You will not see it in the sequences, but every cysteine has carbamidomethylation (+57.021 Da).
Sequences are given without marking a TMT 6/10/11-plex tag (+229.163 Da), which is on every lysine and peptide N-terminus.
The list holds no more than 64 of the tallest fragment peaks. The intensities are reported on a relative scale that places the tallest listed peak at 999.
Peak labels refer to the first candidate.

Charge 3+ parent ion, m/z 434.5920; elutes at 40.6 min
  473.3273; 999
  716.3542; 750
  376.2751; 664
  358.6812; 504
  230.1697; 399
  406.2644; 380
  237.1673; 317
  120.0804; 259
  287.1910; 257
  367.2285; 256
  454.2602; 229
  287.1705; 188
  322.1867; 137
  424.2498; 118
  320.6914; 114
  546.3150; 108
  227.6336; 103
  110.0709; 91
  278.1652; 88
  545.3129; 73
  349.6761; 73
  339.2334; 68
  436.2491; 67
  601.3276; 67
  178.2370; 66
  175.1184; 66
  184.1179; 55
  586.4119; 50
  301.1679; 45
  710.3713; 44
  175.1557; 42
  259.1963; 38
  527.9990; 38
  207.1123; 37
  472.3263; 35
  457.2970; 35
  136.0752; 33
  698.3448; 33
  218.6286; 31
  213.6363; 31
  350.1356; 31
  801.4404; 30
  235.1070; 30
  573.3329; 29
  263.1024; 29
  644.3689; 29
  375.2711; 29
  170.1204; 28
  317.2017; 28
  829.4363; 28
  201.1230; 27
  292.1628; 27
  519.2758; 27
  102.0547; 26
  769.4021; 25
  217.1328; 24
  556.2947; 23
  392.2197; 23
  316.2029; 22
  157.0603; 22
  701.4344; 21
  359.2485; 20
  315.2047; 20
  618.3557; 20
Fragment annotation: y1 at 376.2751, y2 at 473.3273, y2^2 at 237.1673, y3 at 586.4119, y4 at 701.4344, b1 at 367.2285, b1^2 at 184.1179, b2 at 454.2602, b2^2 at 227.6336, b3 at 601.3276, b3^2 at 301.1679, b4 at 716.3542, b4^2 at 358.6812, b5 at 829.4363, y1-17 at 359.2485, b2-18 at 436.2491, b2-18^2 at 218.6286, b3-18^2 at 292.1628, b4-18 at 698.3448, b4-18^2 at 349.6761, a1 at 339.2334, a3 at 573.3329, a5 at 801.4404, int(SF-28) at 207.1123, int(SF) at 235.1070, int(FD) at 263.1024, int(SFD) at 350.1356, H immonium at 110.0709, F immonium at 120.0804, cleaved tag at 230.1697
Sequence: HSFDLPK
Confidence in the match: 0.99
Modified residues: only the fixed ones
Formula: C55[13C]8H98N12[15N]2O15
Error: -0.3 ppm
Share of listed intensity explained: 70%
Backbone bonds with an ion: 6 of 6
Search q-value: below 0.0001
From protein: Eukaryotic translation initiation factor 2A (EIF2A, A0ABI7WQC4)
Precursor neutral mass: 1300.754 Da
Order not fixed by the main ion series: none

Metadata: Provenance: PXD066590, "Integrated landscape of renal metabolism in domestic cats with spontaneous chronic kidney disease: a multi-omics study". Derived from Felis catus. Cleavage enzyme: trypsin. Instrument = Orbitrap Fusion Lumos.